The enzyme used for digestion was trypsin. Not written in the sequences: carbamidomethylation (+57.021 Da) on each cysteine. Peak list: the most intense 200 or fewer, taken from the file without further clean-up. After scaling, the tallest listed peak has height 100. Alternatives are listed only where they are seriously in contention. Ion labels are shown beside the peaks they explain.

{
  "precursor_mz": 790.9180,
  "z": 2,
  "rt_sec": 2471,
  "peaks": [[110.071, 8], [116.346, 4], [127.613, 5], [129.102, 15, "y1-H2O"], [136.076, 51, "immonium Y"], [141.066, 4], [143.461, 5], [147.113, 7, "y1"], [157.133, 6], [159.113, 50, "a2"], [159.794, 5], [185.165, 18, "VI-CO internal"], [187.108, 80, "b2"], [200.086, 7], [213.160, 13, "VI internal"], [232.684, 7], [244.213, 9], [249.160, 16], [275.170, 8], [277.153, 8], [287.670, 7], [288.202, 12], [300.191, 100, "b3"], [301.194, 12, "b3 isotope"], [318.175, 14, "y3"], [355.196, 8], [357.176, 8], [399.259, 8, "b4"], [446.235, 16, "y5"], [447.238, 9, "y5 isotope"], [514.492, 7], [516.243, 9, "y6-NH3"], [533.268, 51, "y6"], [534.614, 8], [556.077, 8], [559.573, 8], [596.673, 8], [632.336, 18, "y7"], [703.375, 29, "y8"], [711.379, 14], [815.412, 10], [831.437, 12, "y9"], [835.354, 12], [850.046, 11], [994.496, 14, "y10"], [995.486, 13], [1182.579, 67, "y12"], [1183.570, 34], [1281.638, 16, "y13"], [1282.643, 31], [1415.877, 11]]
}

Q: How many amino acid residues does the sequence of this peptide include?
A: The peptide has 16 residues.

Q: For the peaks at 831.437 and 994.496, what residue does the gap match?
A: The distance between the peaks is 163.059, which fits the residue mass of tyrosine (Y), 163.063.

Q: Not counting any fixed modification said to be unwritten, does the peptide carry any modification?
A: None to report.

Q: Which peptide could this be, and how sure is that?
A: SVIVSTYQAVSGAGNK
Match confidence: very high
Could also be: none found

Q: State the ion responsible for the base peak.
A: Peak m/z 300.191 -> b3: the first 3 residues (SVI), charge 1+.

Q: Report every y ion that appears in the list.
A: y1, y3, y5, y6, y7, y8, y9, y10, y12 and y13.

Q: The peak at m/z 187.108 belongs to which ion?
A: You are looking at b2 at m/z 187.108, which corresponds to the first 2 residues (SV), charge 1+.